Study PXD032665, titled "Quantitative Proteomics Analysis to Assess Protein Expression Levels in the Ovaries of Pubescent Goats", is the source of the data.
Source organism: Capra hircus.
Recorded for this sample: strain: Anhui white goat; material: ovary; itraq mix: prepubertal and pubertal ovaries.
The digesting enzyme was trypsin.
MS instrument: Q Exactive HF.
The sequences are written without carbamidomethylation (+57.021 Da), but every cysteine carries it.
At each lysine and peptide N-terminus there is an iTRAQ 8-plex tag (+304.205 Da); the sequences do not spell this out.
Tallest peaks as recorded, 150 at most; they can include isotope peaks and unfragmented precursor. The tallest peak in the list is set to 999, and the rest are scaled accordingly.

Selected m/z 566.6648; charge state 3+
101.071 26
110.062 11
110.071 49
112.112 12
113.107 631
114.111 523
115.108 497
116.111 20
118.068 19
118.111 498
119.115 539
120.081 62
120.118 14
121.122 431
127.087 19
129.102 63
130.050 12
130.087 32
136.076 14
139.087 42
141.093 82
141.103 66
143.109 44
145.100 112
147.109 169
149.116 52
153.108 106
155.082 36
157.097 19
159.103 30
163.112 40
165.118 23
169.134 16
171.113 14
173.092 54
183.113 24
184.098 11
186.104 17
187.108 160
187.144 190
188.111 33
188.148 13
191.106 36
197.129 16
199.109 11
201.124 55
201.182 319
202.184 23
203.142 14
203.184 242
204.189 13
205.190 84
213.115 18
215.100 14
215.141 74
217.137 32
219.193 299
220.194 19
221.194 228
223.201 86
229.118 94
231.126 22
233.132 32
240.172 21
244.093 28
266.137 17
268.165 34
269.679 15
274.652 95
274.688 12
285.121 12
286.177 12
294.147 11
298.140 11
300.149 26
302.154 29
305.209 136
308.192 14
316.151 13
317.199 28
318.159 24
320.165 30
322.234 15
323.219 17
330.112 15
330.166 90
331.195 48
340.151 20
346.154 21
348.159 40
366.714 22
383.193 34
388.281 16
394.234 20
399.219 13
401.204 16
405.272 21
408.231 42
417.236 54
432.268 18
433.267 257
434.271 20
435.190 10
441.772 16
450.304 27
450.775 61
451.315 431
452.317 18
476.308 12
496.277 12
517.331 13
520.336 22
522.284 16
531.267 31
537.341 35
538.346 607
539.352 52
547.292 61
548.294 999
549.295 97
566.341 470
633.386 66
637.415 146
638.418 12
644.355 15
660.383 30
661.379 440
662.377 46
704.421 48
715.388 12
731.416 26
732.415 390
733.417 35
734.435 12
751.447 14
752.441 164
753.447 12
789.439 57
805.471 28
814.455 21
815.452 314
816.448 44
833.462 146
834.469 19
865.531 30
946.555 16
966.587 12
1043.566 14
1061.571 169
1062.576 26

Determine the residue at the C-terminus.
K = lysine.

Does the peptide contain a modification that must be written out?
No reportable modification.

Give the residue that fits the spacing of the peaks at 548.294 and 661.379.
With a residue mass of 113.084, leucine or isoleucine (L/I) matches the gap of 113.085.

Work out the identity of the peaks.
{"451.32": "y1 +K", "538.35": "y2 +S", "269.68": "y2 2+", "637.42": "y3 +V", "752.44": "y4 +D", "865.53": "y5 +L", "433.27": "b1 +Q", "548.29": "b2 +D", "661.38": "b3 +L", "732.42": "b4 +A", "833.46": "b5 +T", "1061.57": "b7 +LD", "520.34": "y2-H2O", "734.44": "y4-H2O", "531.27": "b2-NH3", "644.36": "b3-NH3", "715.39": "b4-NH3", "815.45": "b5-H2O", "1043.57": "b7-H2O", "405.27": "a1", "633.39": "a3", "704.42": "a4", "805.47": "a5", "155.08": "internal AT-H2O", "173.09": "internal AT", "187.11": "internal VS", "201.12": "internal DL-CO", "215.10": "internal DV", "229.12": "internal DL", "268.17": "internal LAT-H2O", "286.18": "internal LAT", "330.17": "internal TLD", "101.07": "immonium Q", "305.21": "whole tag", "113.11": "reporter ion", "114.11": "reporter ion", "115.11": "reporter ion", "116.11": "reporter ion", "118.11": "reporter ion", "119.12": "reporter ion", "120.12": "reporter ion", "121.12": "reporter ion", "188.11": "internal VS iso1", "434.27": "b1 iso1", "452.32": "y1 iso1", "539.35": "y2 iso1", "549.30": "b2 iso1", "638.42": "y3 iso1", "662.38": "b3 iso1", "733.42": "b4 iso1", "753.45": "y4 iso1", "834.47": "b5 iso1", "1062.58": "b7 iso1"}

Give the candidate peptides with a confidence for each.
1. QDLATLDVSK (confidence 99%)

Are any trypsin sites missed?
Missed cleavages: none.

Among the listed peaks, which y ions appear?
y1, y2, y3, y4 and y5.

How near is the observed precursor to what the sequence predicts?
The error is -5.6 ppm relative to the theoretical m/z of 566.6680.